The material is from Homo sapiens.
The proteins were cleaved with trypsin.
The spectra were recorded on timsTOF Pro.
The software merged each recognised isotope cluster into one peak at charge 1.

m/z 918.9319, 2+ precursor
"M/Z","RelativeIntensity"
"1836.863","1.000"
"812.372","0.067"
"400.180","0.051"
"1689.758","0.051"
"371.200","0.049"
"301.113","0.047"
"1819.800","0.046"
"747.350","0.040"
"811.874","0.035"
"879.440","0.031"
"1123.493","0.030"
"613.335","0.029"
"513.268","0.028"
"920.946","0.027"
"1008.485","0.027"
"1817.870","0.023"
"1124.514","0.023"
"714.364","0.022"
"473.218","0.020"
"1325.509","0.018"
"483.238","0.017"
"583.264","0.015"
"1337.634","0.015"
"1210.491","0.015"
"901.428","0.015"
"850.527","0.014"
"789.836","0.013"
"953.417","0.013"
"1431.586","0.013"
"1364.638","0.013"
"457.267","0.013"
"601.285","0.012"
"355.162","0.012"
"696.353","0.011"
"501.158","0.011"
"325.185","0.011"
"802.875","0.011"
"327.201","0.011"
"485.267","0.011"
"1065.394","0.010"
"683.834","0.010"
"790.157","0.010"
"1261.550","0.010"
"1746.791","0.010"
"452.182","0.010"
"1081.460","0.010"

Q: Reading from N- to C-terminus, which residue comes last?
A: Lysine (K).

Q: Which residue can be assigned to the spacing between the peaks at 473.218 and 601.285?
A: The interval measures 128.067 and matches glutamine (Q), residue mass 128.059.

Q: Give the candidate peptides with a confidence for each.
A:
- TIEEQLDEEHLESHK (almost certain)

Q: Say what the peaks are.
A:
371.200: y3
473.218: b4
583.264: b5-H2O
601.285: b5
613.335: y5
696.353: b6-H2O
714.364: b6
747.350: y12 2+
802.875: y13-H2O 2+
811.874: y13 2+
812.372: b7-NH3
879.440: y7
1008.485: y8
1123.493: y9
1337.634: b11
1364.638: y11
1836.863: p

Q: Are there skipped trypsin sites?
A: Count: 0.